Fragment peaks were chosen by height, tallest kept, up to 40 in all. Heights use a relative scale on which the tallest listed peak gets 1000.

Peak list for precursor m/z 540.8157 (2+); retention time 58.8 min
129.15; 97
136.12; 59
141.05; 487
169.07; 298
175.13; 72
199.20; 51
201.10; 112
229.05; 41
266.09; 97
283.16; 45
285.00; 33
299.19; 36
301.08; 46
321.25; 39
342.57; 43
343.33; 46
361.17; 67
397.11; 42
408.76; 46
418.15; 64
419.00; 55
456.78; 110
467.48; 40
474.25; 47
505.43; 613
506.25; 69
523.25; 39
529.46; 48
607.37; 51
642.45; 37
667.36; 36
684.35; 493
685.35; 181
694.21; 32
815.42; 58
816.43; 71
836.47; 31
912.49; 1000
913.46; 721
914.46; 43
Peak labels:
141.05 → a2
169.07 → b2
175.13 → y1
266.09 → b3
361.17 → y3
397.11 → b4
456.78 → y8 2+
474.25 → y4
505.43 → y9 2+
607.37 → b6
667.36 → y6-NH3
684.35 → y6
685.35 → y6 isotope
815.42 → y7
912.49 → y8
913.46 → y8 isotope
Best candidate: APPMPLLSVR [confident]
PTMs: none | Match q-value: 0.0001 | Measured neutral mass: 1079.617 Da

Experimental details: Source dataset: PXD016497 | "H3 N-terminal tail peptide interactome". Taxon: Xenopus laevis. Conditions of this sample: material: egg extract; extract: biotinylated H3.3 N-terminal tail peptide pull-down, streptavidin beads. Protease for the digest: trypsin. The fragmentation method was HCD, and the measurements were made on Orbitrap Fusion. Fragment tolerance: 0.5 m/z.